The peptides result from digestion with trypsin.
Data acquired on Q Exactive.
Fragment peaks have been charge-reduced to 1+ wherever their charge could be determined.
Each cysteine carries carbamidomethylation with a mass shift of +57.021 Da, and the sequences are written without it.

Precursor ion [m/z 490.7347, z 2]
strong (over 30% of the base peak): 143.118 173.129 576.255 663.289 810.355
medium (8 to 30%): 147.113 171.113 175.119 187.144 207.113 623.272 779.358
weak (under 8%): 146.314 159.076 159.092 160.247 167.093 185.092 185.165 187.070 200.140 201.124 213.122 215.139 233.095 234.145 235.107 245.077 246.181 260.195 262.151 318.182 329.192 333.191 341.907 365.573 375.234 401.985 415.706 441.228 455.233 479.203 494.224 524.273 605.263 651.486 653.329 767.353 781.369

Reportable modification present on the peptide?
None.

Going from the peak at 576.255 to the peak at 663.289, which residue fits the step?
Here the gap is 87.034, a match for serine (S) with its residue mass of 87.032.

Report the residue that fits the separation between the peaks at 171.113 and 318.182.
The residue mass of phenylalanine (F) is 147.068, which matches the gap of 147.069.

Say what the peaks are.
a2 143.118; b2 171.113; y1 175.119; internal-SP 185.092; internal-FS-CO 207.113; internal-FS 235.107; b3 318.182; y4 479.203; y5 576.255; y6 663.289; y7 810.355

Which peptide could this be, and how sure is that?
VAFSPSGCR
Assignment confidence: high, 98%